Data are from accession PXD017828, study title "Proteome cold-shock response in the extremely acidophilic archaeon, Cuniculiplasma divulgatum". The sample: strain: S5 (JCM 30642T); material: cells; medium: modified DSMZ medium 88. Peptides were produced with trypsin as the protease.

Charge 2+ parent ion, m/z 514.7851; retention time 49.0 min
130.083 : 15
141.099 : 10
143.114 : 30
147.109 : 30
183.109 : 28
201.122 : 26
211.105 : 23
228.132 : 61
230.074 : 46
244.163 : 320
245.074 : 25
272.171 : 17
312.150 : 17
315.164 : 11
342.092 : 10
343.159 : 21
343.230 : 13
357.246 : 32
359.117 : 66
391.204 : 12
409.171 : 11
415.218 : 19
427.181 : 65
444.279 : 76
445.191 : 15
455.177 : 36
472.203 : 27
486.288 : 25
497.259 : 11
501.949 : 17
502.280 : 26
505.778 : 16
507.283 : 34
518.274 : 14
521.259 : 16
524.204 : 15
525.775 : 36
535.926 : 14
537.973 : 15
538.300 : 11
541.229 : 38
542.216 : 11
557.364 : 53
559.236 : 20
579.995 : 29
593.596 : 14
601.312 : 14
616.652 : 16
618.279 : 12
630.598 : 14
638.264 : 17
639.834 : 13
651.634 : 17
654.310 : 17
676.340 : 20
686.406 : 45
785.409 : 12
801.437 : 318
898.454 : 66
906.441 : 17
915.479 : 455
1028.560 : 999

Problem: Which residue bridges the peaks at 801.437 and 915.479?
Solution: Gap 114.042: asparagine (N), residue mass 114.043.

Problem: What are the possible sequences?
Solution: INDEISLPK (high, 99%)

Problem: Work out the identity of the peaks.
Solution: 201.122: internal IS; 211.105: b2-NH3; 228.132: b2; 230.074: internal ND; 244.163: y2; 245.074: internal DE; 315.164: a3; 343.159: b3; 357.246: y3; 359.117: internal NDE; 444.279: y4; 445.191: internal DEIS; 455.177: b4-NH3; 472.203: b4; 505.778: parent-H2O²⁺; 557.364: y5; 654.310: b6-H2O; 686.406: y6; 785.409: b7; 801.437: y7; 898.454: y8-NH3; 915.479: y8; 1028.560: parent

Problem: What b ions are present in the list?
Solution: b2, b3, b4 and b7.

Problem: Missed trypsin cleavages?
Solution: Zero.

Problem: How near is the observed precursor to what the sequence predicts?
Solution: A theoretical m/z of 514.7848 puts the error at +0.7 ppm.

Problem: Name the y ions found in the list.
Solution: y2, y3, y4, y5, y6, y7 and y8.